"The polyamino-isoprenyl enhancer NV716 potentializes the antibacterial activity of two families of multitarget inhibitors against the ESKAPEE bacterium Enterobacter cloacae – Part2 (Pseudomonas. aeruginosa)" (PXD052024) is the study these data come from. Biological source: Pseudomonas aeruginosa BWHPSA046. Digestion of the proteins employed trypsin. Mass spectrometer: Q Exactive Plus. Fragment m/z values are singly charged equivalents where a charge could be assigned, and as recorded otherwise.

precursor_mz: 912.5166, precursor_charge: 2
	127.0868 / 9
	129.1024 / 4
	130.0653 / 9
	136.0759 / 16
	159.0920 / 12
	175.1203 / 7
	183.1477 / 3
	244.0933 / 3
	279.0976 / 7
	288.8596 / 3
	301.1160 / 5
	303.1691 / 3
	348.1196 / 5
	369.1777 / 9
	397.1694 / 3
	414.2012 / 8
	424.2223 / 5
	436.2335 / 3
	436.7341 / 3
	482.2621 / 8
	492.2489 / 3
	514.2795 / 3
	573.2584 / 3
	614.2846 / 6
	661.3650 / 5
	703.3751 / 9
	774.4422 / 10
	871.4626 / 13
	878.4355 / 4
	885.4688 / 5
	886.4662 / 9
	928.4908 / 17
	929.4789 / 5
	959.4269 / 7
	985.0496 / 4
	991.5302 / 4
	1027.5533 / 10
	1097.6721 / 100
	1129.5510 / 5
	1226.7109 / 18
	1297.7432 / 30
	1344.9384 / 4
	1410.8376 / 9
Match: IGDQLAEPLLINTALSR, very likely
Molecular formula: C80H138N22O26; Calculated monoisotopic mass: 1823.0153 Da; Precursor mass error: +1.9 ppm; Order not shown by the fragments: I1-Q4, P8-L10, N12-S16
Assignments: 1097.6721 = y10; 1297.7432 = y12; 1226.7109 = y11; 774.4422 = y7; 1410.8376 = y13; 414.2012 = b4; 175.1203 = y1; 661.3650 = y6; 301.1160 = int. GDQ; 244.0933 = int. DQ; 397.1694 = b4-NH3